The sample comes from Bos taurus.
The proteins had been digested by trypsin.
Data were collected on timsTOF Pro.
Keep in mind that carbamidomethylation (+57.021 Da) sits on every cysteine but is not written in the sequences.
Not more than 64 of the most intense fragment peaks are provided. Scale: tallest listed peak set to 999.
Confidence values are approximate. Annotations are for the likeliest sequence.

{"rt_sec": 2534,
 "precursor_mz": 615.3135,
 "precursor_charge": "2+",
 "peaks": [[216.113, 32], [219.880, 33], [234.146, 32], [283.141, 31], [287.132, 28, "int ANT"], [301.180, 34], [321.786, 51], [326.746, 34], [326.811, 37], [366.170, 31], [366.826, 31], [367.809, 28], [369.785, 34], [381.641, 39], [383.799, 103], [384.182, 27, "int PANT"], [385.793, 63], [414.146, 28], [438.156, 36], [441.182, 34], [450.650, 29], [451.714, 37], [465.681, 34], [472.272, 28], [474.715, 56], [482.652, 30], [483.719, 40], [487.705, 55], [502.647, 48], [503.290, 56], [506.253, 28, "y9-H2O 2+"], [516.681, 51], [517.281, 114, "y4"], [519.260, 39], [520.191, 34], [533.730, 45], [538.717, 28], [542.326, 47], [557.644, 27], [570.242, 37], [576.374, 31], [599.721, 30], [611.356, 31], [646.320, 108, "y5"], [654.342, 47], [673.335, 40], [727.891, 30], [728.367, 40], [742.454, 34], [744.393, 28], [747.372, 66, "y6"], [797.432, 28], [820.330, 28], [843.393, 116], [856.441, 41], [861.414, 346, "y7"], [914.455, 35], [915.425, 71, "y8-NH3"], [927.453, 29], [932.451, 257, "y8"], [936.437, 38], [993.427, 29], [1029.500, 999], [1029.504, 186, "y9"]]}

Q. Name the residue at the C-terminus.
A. Arginine, R.

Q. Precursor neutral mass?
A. From (m/z − 1.00728) × 2 we get 1228.612 Da.

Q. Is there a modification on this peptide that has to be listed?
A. No modifications to list.

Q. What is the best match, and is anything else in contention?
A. SLPANTEGWVR - 99%

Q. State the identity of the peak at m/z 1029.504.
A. The ion observed at m/z 1029.504 is y9. It represents the last 9 residues (PANTEGWVR), charge 1+.

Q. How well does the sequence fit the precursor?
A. Theoretical m/z = 615.3173, thus error = -6.2 ppm.